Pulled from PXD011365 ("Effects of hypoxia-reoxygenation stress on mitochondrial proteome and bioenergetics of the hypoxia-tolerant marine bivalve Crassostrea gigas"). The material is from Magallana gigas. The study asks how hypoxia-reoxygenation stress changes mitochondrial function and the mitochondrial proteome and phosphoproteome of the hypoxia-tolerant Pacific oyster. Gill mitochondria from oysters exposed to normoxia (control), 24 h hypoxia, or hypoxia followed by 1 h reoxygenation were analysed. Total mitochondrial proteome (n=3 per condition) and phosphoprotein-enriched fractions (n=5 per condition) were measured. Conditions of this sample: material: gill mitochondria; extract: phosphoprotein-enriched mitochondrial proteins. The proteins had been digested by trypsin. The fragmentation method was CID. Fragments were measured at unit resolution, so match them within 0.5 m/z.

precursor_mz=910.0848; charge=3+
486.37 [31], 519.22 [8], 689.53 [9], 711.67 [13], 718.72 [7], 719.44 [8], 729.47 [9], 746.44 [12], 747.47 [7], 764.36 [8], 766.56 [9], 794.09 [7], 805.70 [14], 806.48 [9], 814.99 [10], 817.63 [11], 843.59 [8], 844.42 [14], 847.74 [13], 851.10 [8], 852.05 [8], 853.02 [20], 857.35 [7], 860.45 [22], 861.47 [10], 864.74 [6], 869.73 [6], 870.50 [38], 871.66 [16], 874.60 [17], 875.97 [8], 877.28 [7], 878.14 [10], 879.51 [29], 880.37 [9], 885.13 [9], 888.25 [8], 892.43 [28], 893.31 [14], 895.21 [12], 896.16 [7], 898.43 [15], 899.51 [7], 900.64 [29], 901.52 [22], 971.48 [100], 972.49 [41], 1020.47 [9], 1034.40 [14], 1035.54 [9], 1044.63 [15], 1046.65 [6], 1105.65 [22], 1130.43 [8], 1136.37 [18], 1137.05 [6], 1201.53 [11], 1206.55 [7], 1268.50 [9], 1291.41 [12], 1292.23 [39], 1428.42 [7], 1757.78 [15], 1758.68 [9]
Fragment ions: y(11)+ at 971.48, y(11)+ M+1 at 972.49, b(14)-H2O++ at 870.50, y(11)++ at 486.37, b(14)++ at 879.51, y(21)++ or b(9)+ at 1105.65, b(7)+ at 860.45, y(10)+ at 874.60, b(14)+ at 1757.78, b(8)+ at 1034.40, y(24)++ or b(24)++ at 1291.41, y(8)+ at 746.44, y(9)+ at 817.63, y(13)+ at 1201.53, b(7)+ M+1 at 861.47, b(13)++ at 814.99, b(8)+ M+1 at 1035.54, y(7)+ at 689.53, b(10)+ at 1268.50, b(18)++ at 1020.47, b(6)+ or y(8)-NH3+ at 729.47, b(14)+ M+1 at 1758.68, b(12)++ at 764.36, b(4)+ at 519.22, b(22)++ at 1206.55, y(8)+ M+1 at 747.47, y(10)-NH3+ at 857.35, b(11)+ at 1428.42
Interpretation: M[+15.9949]IEEPLMC[+71.0371]AYC[+57.0215]VTEPGAGSDVAGIK, probability 0.60 / MIEEPLM[+15.9949]C[+71.0371]AYC[+57.0215]VTEPGAGSDVAGIK, probability 0.10 / something unlisted, probability 0.30
These differ only in where the modification sits.